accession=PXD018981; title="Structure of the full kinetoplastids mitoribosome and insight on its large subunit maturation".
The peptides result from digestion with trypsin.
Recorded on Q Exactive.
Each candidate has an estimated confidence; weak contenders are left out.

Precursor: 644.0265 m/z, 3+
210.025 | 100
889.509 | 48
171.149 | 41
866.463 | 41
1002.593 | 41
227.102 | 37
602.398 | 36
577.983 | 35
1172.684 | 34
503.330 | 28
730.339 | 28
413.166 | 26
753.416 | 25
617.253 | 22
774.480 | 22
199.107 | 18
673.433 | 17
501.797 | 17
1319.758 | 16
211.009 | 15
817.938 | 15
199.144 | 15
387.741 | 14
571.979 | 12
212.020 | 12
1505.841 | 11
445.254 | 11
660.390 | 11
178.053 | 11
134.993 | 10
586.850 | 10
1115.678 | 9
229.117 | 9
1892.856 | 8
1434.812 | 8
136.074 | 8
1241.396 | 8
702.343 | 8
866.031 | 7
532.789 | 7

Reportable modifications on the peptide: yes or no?
No, none.

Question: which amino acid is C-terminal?
That is arginine (R).

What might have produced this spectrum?
VVPEADFGILDTAVSKIR (99%)

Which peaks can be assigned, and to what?
171.149 -> a2; 199.107 -> internal PE-CO; 199.144 -> b2; 227.102 -> internal PE; 229.117 -> internal LD; 387.741 -> y7++; 413.166 -> internal PEAD; 445.254 -> y8++; 501.797 -> y9++; 503.330 -> y4; 586.850 -> y11++; 602.398 -> y5; 617.253 -> internal PEADFG; 660.390 -> y12++; 673.433 -> y6; 753.416 -> y14++; 774.480 -> y7; 817.938 -> y15++; 866.463 -> y16++; 889.509 -> y8; 1002.593 -> y9; 1115.678 -> y10; 1172.684 -> y11; 1319.758 -> y12; 1434.812 -> y13; 1505.841 -> y14

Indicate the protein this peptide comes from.
A-kinase anchor protein 7-like phosphoesterase domain-containing protein (C3747_269g41, A0A2V2VGK4, Trypanosoma cruzi), residues 168 to 185.

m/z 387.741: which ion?
For m/z 387.741, the assignment is y7++: the last 7 residues (TAVSKIR), charge 2+.

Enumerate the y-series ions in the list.
y4, y5, y6, y7, y8, y9, y10, y11, y12, y13, y14, y15 and y16.

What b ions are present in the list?
b2.